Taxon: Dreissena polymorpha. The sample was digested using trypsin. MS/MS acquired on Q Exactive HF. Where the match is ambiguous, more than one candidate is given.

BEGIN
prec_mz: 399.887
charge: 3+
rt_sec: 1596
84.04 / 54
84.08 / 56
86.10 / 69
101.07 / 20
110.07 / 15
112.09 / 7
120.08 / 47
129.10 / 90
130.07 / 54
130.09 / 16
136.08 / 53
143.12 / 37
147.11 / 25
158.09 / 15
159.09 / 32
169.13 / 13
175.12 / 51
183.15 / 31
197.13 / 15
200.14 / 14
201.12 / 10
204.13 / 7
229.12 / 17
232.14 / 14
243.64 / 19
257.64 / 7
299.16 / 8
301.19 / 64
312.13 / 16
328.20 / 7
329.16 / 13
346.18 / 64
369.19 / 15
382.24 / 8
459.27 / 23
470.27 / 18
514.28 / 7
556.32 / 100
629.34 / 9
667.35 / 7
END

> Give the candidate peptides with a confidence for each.
AKQWQPINGR, confident

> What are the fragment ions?
175.12: y1
232.14: y2
346.18: y3
459.27: y4
556.32: y5
200.14: b2
328.20: b3
514.28: b4
257.64: b4^2
158.09: y1-NH3
329.16: y3-NH3
667.35: y6-NH3
84.04: imm. Q-NH3
84.08: imm. K-NH3
86.10: imm. L/I
101.07: imm. Q
112.09: imm. R-NH3
159.09: imm. W

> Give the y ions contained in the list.
y1, y2, y3, y4 and y5.

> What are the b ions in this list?
b2, b3 and b4.